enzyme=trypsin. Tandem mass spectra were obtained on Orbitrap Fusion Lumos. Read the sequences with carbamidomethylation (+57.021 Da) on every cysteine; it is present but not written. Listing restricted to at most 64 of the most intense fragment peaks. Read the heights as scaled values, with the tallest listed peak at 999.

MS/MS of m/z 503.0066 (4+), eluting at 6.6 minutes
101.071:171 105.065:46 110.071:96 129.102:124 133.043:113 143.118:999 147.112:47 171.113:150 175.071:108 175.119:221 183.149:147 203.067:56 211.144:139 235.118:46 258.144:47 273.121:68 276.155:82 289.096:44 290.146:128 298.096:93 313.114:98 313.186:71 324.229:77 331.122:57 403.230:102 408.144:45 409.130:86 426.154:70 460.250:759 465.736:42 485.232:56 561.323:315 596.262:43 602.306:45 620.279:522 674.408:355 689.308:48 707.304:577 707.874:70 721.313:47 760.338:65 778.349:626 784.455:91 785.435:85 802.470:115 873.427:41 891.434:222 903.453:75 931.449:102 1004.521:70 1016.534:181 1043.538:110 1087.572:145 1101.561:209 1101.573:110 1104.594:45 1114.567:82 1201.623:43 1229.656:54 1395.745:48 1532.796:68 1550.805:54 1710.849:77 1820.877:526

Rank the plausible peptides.
GLQCHPSKPLLASCGLDR (confidence 99%)

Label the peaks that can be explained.
175.119 -> y1+ | 290.146 -> y2+ | 403.230 -> y3+ | 460.250 -> y4+ | 620.279 -> y5+ | 778.349 -> y7+ | 891.434 -> y8+ | 1004.521 -> y9+ | 1101.573 -> y10+ | 1229.656 -> y11+ | 1550.805 -> y14+ | 1710.849 -> y15+ | 171.113 -> b2+ | 596.262 -> b5+ | 273.121 -> y2-NH3+ | 689.308 -> y6-H2O+ | 760.338 -> y7-H2O+ | 873.427 -> y8-H2O+ | 1395.745 -> y13-H2O+ | 1532.796 -> y14-H2O+ | 1820.877 -> y16-H2O+ | 1101.561 -> b10-NH3+ | 143.118 -> a2+ | 183.149 -> internal PL-CO | 211.144 -> internal PL | 235.118 -> internal HP | 289.096 -> internal QC | 298.096 -> internal CH | 313.186 -> internal PSK | 324.229 -> internal PLL | 426.154 -> internal QCH | 101.071 -> Q immonium | 110.071 -> H immonium | 133.043 -> C(cam) immonium

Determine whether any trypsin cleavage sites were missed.
Zero missed sites.

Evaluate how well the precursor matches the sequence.
The calculated m/z comes out at 503.0068, for an error of -0.5 ppm.

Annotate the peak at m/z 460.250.
The m/z 460.250 peak is y4+, meaning the last 4 residues (GLDR), charge 1+.

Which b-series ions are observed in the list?
b2 and b5.